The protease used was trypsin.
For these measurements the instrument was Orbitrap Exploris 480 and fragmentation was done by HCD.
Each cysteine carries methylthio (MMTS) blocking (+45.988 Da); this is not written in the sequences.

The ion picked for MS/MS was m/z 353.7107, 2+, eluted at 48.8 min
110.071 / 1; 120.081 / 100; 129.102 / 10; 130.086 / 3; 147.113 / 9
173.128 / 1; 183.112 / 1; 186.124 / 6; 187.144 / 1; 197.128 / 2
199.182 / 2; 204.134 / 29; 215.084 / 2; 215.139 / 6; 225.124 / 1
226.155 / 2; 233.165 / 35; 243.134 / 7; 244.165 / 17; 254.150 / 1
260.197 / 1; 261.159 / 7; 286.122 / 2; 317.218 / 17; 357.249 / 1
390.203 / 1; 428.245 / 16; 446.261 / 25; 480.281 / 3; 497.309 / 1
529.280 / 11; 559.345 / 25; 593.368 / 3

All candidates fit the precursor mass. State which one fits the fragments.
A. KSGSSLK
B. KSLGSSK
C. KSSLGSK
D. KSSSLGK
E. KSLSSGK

D, namely KSSSLGK. Compare the matched b and y ions: 2 for A, 1 for B, 1 for C, 4 for D and 2 for E.

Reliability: 95%
Fragment assignments:
204.134,y2
317.218,y3
129.102,y1-H2O
147.113,y1
186.124,y2-H2O
130.086,y1-NH3
390.203,b4